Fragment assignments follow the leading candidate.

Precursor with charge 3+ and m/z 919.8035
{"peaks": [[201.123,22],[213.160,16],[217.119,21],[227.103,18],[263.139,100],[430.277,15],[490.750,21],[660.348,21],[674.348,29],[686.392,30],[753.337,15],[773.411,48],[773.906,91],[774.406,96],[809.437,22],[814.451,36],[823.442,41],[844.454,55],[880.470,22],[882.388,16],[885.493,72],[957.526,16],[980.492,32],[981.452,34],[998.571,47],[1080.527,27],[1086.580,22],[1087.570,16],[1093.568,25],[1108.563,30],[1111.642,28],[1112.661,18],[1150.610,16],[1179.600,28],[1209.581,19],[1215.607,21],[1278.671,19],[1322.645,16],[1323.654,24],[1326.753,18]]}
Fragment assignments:
430.277  y4
674.348  y6
773.411  y7
844.454  y8
957.526  y9
1086.580  y10
1108.563  b11
1179.600  b12
1215.607  y11
1278.671  b13
What it could be:
1) VADLHSLESGVAVTYEEIAVEDLAAR (prob. 0.90)
Elemental formula: C120H193N31O43
Precursor error: +0.7 ppm
Matched intensity: 22%
Bonds covered: 10 of 25
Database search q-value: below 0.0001
Source protein: Ubiquinone biosynthesis O-methyltransferase (ubiG, Q1LQH9)
Location: 100-125
Taxon: Cupriavidus metallidurans
Observed mass: 2756.389 Da
Order taken from the database: V1-V11, T14-Y15, E21-D22, L23-R26

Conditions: The analysed material came from Cupriavidus metallidurans CH34. Sample details: medium: Tris-buffered mineral salt medium with sodium gluconate. The protein sample was treated with trypsin for digestion. The mass spectrometer used was Orbitrap Exploris 480, with HCD as the fragmentation method.